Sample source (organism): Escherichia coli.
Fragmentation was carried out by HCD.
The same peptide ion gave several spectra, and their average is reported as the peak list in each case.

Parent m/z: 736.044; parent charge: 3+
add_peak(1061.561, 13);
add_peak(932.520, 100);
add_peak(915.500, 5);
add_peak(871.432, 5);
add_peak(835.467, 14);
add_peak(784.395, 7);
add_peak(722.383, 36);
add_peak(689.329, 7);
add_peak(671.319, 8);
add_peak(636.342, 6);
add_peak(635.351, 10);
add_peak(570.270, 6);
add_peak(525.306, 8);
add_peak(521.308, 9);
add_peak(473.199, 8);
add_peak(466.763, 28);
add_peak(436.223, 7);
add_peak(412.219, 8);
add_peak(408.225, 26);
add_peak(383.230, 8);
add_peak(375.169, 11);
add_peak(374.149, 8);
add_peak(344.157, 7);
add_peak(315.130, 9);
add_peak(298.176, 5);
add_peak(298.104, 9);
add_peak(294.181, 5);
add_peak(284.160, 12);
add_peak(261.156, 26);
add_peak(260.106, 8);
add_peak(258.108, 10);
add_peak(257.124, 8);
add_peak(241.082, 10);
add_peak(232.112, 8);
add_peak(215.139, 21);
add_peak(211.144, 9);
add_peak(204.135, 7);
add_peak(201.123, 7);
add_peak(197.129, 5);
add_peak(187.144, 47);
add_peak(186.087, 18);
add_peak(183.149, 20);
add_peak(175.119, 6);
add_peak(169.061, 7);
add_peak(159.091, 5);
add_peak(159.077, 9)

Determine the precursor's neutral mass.
It is 2205.110 Da, since (m/z − 1.00728) × 3 gives that value.

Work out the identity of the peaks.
[(932.520, "y9"), (187.144, "a2"), (722.383, "y7"), (466.763, "y9(2+)"), (261.156, "y3"), (408.225, "y4"), (215.139, "b2"), (183.149, "int(PL-CO)"), (186.087, "int(GQ)"), (835.467, "y8"), (1061.561, "y10"), (375.169, "b3"), (258.108, "int(QE)"), (635.351, "y6"), (159.077, "int(SA)"), (521.308, "y5"), (315.130, "int(GQE)"), (211.144, "int(PL)"), (412.219, "int(PLSN)"), (232.112, "int(C[Carbamidomethyl]V-CO)"), (374.149, "int(C[Carbamidomethyl]VN)"), (525.306, "int(PLSNL)"), (257.124, "int(AGQ)"), (671.319, "b6-H2O"), (260.106, "int(C[Carbamidomethyl]V)"), (689.329, "b6"), (201.123, "int(LS)"), (784.395, "b7-H2O"), (204.135, "y2"), (344.157, "int(SAGQ)"), (570.270, "b5-H2O"), (298.176, "int(PLS)"), (915.500, "y9-NH3"), (197.129, "b2-H2O"), (871.432, "b8-H2O")]

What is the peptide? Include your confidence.
1. TLC[Carbamidomethyl]VNTLSAGQEPLSNLFGGK (prob. 0.99)

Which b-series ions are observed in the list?
b2, b3 and b6.

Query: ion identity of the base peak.
The m/z 932.520 peak is y9, meaning the last 9 residues (PLSNLFGGK), charge 1+.